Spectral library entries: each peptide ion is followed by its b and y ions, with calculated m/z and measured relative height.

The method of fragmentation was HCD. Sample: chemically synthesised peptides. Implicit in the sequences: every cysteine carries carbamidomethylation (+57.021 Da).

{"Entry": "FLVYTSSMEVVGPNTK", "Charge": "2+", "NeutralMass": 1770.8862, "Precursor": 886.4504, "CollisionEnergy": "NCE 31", "peaks": [[147.113, 2, "y1"], [248.160, 6, "y2"], [261.160, 100, "b2"], [360.228, 21, "b3"], [362.203, 6, "y3"], [459.256, 30, "y4"], [516.278, 91, "y5"], [523.292, 2, "b4"], [615.346, 38, "y6"], [624.339, 1, "b5"], [714.414, 17, "y7"], [843.457, 14, "y8"], [929.444, 1, "b8"], [974.498, 12, "y9"], [1058.486, 2, "b9"], [1061.530, 18, "y10"], [1148.562, 31, "y11"], [1249.609, 35, "y12"], [1412.673, 32, "y13"], [1511.741, 10, "y14"]]}

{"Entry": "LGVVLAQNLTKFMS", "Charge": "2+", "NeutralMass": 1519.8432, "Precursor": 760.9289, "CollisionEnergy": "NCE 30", "peaks": [[106.050, 1, "y1"], [171.113, 16, "b2"], [237.090, 20, "y2"], [270.181, 100, "b3"], [369.250, 53, "b4"], [384.159, 5, "y3"], [482.334, 16, "b5"], [512.254, 28, "y4"], [553.371, 12, "b6"], [569.353, 3, "b11++"], [613.301, 18, "y5"], [642.887, 1, "b12++"], [681.429, 7, "b7"], [726.385, 6, "y6"], [795.472, 8, "b8"], [840.428, 9, "y7"], [908.556, 16, "b9"], [968.487, 7, "y8"], [1009.604, 21, "b10"], [1039.524, 26, "y9"], [1137.699, 10, "b11"], [1152.608, 21, "y10"], [1251.677, 8, "y11"], [1284.767, 15, "b12"], [1407.766, 1, "y13"]]}

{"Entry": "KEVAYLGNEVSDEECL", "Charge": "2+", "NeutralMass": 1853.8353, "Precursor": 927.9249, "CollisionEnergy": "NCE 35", "peaks": [[132.102, 7, "y1"], [258.145, 12, "b2"], [292.133, 100, "y2"], [357.213, 18, "b3"], [421.175, 6, "y3"], [428.250, 18, "b4"], [502.756, 6, "b9++"], [591.314, 28, "b5"], [704.398, 30, "b6"], [761.419, 8, "b7"], [875.462, 7, "b8"], [1004.505, 25, "b9"], [1103.573, 13, "b10"], [1190.605, 4, "b11"], [1305.632, 5, "b12"]]}

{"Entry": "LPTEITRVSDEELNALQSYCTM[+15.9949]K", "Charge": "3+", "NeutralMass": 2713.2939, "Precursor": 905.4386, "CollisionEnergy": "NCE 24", "peaks": [[147.113, 8, "y1"], [211.144, 9, "b2"], [294.148, 7, "y2"], [312.192, 5, "b3"], [395.196, 14, "y3"], [441.234, 9, "b4"], [467.194, 10, "y7++"], [523.736, 8, "y8++"], [554.318, 4, "b5"], [555.227, 17, "y4"], [556.801, 5, "b10++"], [559.254, 4, "y9++"], [616.276, 7, "y10++"], [621.322, 6, "b11++"], [672.818, 7, "y11++"], [685.844, 63, "b12++"], [718.290, 21, "y5"], [742.386, 31, "b13++"], [799.407, 54, "b14++"], [805.322, 64, "y6"], [811.467, 5, "b7"], [834.926, 100, "b15++"], [891.468, 23, "b16++"], [910.536, 7, "b8"], [933.380, 81, "y7"], [955.497, 14, "b17++"], [999.013, 6, "b18++"], [1046.464, 48, "y8"], [1080.545, 4, "b19++"], [1080.999, 7, "y18++"], [1112.595, 7, "b10"], [1117.502, 21, "y9"], [1137.541, 8, "y19++"], [1160.560, 7, "b20++"], [1202.062, 5, "y20++"], [1231.545, 25, "y10"], [1241.637, 5, "b11"], [1252.586, 22, "y21++"], [1344.629, 7, "y11"], [1370.680, 18, "b12"], [1483.764, 10, "b13"], [1668.844, 7, "b15"]]}

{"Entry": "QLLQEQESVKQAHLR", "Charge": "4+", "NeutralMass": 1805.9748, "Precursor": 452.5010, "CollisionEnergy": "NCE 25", "peaks": [[175.119, 3, "y1"], [213.135, 3, "y3++"], [242.150, 42, "b2"], [288.203, 12, "y2"], [313.523, 15, "y8+++"], [355.234, 20, "b3"], [356.537, 3, "y9+++"], [376.730, 27, "y6++"], [399.223, 19, "y10+++"], [425.262, 11, "y3"], [426.264, 22, "y7++"], [442.237, 41, "y11+++"], [469.780, 93, "y8++"], [483.293, 8, "b4"], [484.923, 50, "y12+++"], [496.299, 14, "y4"], [522.618, 82, "y13+++"], [534.301, 100, "y9++"], [560.313, 3, "y14+++"], [598.331, 27, "y10++"], [612.335, 12, "b5"], [624.358, 23, "y5"], [662.852, 76, "y11++"], [726.881, 33, "y12++"], [752.453, 4, "y6"], [783.423, 4, "y13++"]]}

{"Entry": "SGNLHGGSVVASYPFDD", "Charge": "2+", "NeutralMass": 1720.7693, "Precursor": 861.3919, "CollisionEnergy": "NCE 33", "peaks": [[134.045, 11, "y1"], [249.072, 11, "y2"], [372.188, 7, "b4"], [396.140, 14, "y3"], [493.193, 100, "y4"], [509.247, 15, "b5"], [710.322, 18, "b8"], [809.390, 23, "b9"], [908.458, 33, "b10"], [979.496, 21, "b11"], [1066.528, 18, "b12"], [1229.591, 9, "b13"]]}

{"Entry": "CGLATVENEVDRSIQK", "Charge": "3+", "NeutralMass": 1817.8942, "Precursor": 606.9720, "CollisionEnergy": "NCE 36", "peaks": [[147.113, 64, "y1"], [218.059, 100, "b2"], [275.171, 13, "y2"], [331.143, 84, "b3"], [402.181, 8, "b4"], [609.310, 12, "y10++"], [631.389, 25, "y5"], [658.844, 24, "y11++"], [709.368, 26, "y12++"], [744.886, 26, "y13++"], [746.416, 38, "y6"], [845.484, 33, "y7"], [1088.569, 31, "y9"], [1217.612, 24, "y10"]]}

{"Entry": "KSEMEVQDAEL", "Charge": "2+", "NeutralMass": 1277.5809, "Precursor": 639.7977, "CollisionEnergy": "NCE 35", "peaks": [[132.102, 89, "y1"], [216.134, 6, "b2"], [261.145, 11, "y2"], [303.134, 4, "b5++"], [345.177, 13, "b3"], [352.668, 9, "b6++"], [416.697, 8, "b7++"], [474.211, 17, "b8++"], [476.217, 25, "b4"], [605.260, 87, "b5"], [704.328, 91, "b6"], [832.387, 29, "b7"], [947.414, 100, "b8"], [1018.451, 39, "b9"], [1147.494, 17, "b10"]]}

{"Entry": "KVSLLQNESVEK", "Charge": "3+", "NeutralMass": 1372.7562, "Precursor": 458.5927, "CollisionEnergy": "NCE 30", "peaks": [[147.113, 67, "y1"], [228.171, 6, "b2"], [276.155, 32, "y2"], [375.224, 7, "y3"], [428.287, 100, "b4"], [462.256, 50, "y4"], [541.371, 39, "b5"], [573.804, 9, "y10++"], [591.298, 36, "y5"], [669.429, 10, "b6"], [705.341, 73, "y6"], [783.472, 8, "b7"], [833.400, 12, "y7"]]}

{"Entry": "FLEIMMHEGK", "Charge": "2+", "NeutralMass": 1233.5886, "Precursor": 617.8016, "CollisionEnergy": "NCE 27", "peaks": [[147.113, 10, "y1"], [204.134, 11, "y2"], [261.160, 57, "b2"], [333.177, 6, "y3"], [390.202, 36, "b3"], [423.204, 2, "y7++"], [470.236, 15, "y4"], [487.725, 20, "y8++"], [503.286, 8, "b4"], [544.267, 23, "y9++"], [601.276, 21, "y5"], [634.327, 2, "b5"], [732.317, 51, "y6"], [765.367, 2, "b6"], [845.401, 47, "y7"], [902.426, 2, "b7"], [974.443, 100, "y8"], [1031.469, 6, "b8"], [1087.527, 10, "y9"]]}

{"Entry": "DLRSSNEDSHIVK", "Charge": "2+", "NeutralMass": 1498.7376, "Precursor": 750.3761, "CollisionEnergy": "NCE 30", "peaks": [[147.113, 9, "y1"], [246.181, 17, "y2"], [359.265, 10, "y3"], [385.219, 2, "b3"], [571.247, 100, "b10++"], [583.356, 14, "y5"], [627.789, 51, "b11++"], [677.323, 47, "b12++"], [692.863, 63, "y12++"], [698.383, 2, "y6"], [802.369, 6, "b7"], [917.396, 25, "b8"], [1004.428, 19, "b9"], [1115.533, 3, "y10"], [1141.487, 12, "b10"], [1254.571, 11, "b11"]]}